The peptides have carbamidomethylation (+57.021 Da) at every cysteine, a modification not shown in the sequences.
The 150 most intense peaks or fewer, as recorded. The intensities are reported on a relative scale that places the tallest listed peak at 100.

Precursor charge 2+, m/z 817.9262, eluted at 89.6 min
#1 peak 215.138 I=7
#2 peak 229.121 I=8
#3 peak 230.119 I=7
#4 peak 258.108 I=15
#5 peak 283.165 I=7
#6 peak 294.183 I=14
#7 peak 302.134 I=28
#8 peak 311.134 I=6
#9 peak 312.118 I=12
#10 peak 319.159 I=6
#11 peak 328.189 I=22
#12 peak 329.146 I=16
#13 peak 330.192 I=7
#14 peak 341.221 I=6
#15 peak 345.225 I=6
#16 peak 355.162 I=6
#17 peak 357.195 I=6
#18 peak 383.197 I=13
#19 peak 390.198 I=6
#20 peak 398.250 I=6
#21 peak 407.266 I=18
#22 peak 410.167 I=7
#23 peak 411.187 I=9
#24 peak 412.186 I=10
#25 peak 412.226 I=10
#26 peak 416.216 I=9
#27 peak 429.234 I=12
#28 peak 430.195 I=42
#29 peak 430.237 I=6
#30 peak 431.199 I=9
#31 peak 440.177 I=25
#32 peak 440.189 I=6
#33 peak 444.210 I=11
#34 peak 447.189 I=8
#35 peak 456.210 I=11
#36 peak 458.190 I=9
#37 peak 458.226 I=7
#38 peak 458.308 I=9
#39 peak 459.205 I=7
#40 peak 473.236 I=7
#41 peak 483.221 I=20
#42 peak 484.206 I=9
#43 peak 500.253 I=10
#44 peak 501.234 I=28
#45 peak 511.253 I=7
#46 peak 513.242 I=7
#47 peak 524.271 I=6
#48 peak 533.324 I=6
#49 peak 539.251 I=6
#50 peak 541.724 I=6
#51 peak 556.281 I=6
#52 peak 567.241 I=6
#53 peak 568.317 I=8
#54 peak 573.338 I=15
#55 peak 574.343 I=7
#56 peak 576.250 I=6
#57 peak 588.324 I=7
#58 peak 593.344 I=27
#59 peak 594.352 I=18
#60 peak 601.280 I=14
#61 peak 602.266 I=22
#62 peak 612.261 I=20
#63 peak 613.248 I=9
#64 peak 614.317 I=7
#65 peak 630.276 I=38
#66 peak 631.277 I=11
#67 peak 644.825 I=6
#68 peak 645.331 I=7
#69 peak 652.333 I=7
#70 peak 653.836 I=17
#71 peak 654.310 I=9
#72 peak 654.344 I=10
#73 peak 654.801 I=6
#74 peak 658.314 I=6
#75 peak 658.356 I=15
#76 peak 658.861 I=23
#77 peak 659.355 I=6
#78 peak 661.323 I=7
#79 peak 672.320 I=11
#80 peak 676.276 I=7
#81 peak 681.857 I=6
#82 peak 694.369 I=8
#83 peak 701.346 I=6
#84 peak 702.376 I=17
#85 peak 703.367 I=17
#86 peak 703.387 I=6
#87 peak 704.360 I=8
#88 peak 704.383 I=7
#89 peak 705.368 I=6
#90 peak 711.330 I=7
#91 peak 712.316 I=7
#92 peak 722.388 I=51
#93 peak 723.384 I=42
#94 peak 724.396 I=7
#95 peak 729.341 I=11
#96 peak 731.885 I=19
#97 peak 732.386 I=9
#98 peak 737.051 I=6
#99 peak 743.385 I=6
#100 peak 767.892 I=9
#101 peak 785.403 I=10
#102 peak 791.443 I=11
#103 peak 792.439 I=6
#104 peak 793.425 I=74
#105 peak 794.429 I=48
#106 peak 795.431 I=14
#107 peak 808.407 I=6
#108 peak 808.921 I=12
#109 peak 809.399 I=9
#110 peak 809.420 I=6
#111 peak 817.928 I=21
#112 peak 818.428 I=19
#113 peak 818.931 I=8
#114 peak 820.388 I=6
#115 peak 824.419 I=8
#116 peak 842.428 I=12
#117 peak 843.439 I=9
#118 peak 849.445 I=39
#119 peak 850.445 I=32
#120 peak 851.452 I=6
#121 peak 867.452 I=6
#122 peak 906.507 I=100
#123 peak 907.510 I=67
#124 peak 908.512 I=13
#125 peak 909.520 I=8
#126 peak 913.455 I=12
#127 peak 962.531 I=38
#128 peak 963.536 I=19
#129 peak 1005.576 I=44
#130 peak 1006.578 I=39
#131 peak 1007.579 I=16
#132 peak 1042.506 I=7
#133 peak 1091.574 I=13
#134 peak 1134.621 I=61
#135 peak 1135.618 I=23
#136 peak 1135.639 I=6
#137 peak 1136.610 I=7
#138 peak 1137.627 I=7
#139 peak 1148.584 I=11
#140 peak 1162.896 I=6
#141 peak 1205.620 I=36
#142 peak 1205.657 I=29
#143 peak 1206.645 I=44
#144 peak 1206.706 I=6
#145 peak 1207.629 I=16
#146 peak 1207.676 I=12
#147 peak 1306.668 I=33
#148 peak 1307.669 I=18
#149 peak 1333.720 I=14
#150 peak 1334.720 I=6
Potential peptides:
* TAEQAEVLAEWLFK: 0.99
Modifications: none
Formula: C76H115N17O23
Calculated monoisotopic mass: 1633.8352 Da
Error: +1.6 ppm
Share of listed intensity explained: 54%
Bonds covered: 11 of 13
Measured neutral mass: 1633.838 Da
Order not shown by the fragments: T1-A2, F13-K14
Peak identities:
y7	906.507
y6	793.425
y7+i	907.510
y9	1134.621
y5	722.388
y6+i	794.429
y8	1005.576
b4	430.195
y8+i	1006.578
b6	630.276
y10	1205.657
b5	501.234
b3	302.134
y4	593.344
y11-H2O(2+)+i	658.861
y9+i	1135.618
precursor(2+)	817.928
b5-H2O	483.221
b6-H2O	612.261
precursor(2+)+i	818.428
y12(2+)	731.885
y3	407.266
y4+i	594.352
y8+2i	1007.579
internal AEQ	329.146
internal EQ	258.108
y11-H2O(2+)	658.356
y6+2i	795.431
y11	1333.720
y2	294.183
y7+2i	908.512
b9	913.455
precursor-H2O(2+)	808.921
b8	842.428
b7	729.341
b6+i	631.277
b4-H2O	412.186
internal LAEW	500.253
b4+i	431.199
b5-NH3	484.206
b8+i	843.439
b6-NH3	613.248
y12(2+)+i	732.386
internal EQAE	458.190
internal EV	229.121
b8-H2O	824.419
precursor(2+)+2i	818.931
y7+3i	909.520
a5	473.236
b10	1042.506
b7-H2O	711.330
b7-NH3	712.316
y5-H2O	704.383
internal AEQ-H2O	311.134
y11+i	1334.720
a7	701.346
precursor-H2O(2+)+i	809.420

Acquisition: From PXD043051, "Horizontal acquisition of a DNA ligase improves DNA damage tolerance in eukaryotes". The sample analysed here came from Adineta vaga. Sample conditions: material: whole animal soluble protein extract. The peptides come from proteins digested with trypsin. Spectra were acquired on timsTOF Pro.